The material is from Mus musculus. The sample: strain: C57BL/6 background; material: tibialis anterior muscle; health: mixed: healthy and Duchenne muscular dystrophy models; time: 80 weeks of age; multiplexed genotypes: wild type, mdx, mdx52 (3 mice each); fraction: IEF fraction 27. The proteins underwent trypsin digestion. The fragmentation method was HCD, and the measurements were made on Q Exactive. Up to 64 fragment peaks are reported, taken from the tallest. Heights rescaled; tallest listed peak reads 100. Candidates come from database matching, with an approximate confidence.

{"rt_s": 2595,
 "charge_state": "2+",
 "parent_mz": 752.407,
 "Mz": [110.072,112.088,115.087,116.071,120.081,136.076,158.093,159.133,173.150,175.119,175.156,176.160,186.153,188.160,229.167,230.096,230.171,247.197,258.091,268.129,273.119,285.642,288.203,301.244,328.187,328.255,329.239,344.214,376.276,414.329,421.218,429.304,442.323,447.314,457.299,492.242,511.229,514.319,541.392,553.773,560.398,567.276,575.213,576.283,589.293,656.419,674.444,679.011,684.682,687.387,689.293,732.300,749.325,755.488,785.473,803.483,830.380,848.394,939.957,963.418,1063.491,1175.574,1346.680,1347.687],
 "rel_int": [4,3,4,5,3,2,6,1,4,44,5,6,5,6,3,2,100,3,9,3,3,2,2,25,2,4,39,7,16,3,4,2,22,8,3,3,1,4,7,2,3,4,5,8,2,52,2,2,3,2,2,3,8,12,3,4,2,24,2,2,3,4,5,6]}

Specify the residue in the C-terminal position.
It is arginine (R).

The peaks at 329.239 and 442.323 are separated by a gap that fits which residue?
They sit 113.084 apart, and that matches leucine or isoleucine (L/I) (residue mass 113.084).

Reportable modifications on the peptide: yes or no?
Yes, as follows: a TMT 6/10/11-plex tag on the N-terminus and carbamidomethylation on C7.

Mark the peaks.
y1+ +R: 175.12
y4+ +TTD: 492.24
y6+ +PC[+57.0215]: 749.33
y7+ +V: 848.39
y8+ +D: 963.42
y10+ +LV: 1175.57
b1+ +[+229.1629]-V: 329.24
b2+ +L: 442.32
b3+ +V: 541.39
b4+ +D: 656.42
b5+ +V: 755.49
y1-NH3+: 158.09
y2-NH3+: 273.12
y6-NH3+: 732.30
y7-H2O+: 830.38
a1+: 301.24
a2+: 414.33
int PC[+57.0215]-CO: 230.10
int PC[+57.0215]: 258.09
int LVD: 328.19
int PC[+57.0215]TTD: 575.21
imm R-NH3: 112.09
whole tag: 230.17

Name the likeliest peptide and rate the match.
[+229.1629]-VLVDVPC[+57.0215]TTDR
Match confidence: firm, 99%
Could also be: none